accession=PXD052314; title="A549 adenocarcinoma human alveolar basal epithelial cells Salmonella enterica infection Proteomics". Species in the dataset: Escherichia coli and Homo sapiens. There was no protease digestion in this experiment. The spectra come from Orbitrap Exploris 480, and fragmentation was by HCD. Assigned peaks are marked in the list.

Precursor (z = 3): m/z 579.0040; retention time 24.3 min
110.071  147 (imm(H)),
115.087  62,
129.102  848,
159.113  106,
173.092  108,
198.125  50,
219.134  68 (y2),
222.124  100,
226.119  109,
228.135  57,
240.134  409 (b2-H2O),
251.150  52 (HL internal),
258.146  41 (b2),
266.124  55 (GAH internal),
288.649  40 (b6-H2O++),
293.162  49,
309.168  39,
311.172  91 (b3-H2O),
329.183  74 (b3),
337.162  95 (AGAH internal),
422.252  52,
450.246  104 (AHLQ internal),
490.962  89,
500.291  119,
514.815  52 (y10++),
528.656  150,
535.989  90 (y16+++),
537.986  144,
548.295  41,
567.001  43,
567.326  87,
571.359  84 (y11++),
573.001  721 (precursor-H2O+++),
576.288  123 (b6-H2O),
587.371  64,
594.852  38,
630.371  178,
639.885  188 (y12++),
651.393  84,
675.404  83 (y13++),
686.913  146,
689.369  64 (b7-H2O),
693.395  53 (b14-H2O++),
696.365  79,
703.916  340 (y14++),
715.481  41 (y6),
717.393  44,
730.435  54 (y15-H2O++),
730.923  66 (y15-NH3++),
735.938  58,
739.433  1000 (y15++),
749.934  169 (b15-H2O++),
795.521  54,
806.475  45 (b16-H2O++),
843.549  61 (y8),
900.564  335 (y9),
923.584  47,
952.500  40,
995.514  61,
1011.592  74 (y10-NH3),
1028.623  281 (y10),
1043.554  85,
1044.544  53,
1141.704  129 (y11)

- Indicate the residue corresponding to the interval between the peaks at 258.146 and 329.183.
  Here the gap is 71.037, a match for alanine (A) with its residue mass of 71.037.

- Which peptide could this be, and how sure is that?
  EKAGAHLQGGAKRVIIS
Est. probability: 0.99